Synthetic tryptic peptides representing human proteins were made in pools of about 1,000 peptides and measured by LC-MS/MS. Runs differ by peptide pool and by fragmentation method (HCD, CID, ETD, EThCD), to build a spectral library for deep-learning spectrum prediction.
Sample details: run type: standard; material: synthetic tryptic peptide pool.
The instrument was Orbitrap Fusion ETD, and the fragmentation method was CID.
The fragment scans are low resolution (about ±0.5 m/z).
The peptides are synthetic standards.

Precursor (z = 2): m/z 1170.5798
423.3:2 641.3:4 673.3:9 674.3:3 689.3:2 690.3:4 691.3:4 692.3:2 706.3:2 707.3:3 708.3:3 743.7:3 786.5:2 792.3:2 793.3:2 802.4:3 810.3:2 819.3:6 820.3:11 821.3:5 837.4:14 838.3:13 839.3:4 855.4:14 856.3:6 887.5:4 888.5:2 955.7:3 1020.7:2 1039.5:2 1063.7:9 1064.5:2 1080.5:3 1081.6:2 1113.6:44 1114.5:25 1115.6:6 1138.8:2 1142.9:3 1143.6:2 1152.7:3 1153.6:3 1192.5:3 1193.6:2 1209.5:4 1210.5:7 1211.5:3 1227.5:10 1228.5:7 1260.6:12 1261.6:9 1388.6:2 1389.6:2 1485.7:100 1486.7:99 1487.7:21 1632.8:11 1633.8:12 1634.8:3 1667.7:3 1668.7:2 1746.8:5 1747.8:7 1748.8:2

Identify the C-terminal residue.
K, that is, lysine.

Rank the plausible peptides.
TLSEYNFPQFPETLSYLYK
Match confidence: 99%

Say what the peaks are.
423.3 y3
673.3 y5
674.3 y5+i
690.3 b6-H2O
691.3 b6-NH3
692.3 b6-NH3+i
708.3 b6
786.5 y6
837.4 b7-H2O
855.4 b7
856.3 b7+i
887.5 y7
888.5 y7+i
1063.7 y17²⁺
1080.5 b9
1081.6 b9+i
1113.6 y9
1114.5 y9+i
1209.5 b10-H2O
1210.5 b10-NH3
1211.5 b10-NH3+i
1227.5 b10
1228.5 b10+i
1260.6 y10
1261.6 y10+i
1388.6 y11
1389.6 y11+i
1485.7 y12
1486.7 y12+i
1632.8 y13
1633.8 y13+i
1667.7 b14
1668.7 b14+i
1746.8 y14

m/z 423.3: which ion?
That peak, m/z 423.3, is y3: the last 3 residues (LYK), charge 1+.

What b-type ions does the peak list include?
b6, b7, b9, b10 and b14.